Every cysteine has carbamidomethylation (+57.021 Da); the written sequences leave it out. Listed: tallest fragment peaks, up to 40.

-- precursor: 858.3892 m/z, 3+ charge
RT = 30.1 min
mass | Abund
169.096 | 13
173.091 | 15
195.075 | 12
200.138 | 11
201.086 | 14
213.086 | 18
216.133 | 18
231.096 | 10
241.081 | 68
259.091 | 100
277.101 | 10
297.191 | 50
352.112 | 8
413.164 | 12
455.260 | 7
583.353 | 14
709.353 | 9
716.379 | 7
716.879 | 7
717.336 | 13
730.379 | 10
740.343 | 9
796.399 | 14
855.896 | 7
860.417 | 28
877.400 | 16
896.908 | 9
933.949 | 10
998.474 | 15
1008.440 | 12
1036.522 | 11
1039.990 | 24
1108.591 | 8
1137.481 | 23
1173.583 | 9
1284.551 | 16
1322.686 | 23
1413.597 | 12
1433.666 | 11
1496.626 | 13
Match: ASKPAKPDAEIVDHMEFETAEEE 90%
Modified residues: none
Intensity explained: 45%
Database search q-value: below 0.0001
Species: Flavobacterium johnsoniae
Precursor neutral mass: 2572.146 Da
Peaks accounted for:
mz,ion
259.091,y2-H2O
277.101,y2
297.191,internal KPA
413.164,internal PDAE
455.260,b5
583.353,b6
730.379,b14++
860.417,b16++
933.949,b17++
998.474,b18++
1039.990,b19-H2O++
1108.591,b11
1322.686,b13

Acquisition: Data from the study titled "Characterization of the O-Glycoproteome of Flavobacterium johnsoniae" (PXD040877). Taxonomy: Flavobacterium johnsoniae UW101. Experimental condition: strain: UW101; material: soluble fraction; extract: SDS-PAGE gel bands, trypsin digest. Proteolysis was carried out with trypsin. MS instrument: Orbitrap Fusion Lumos.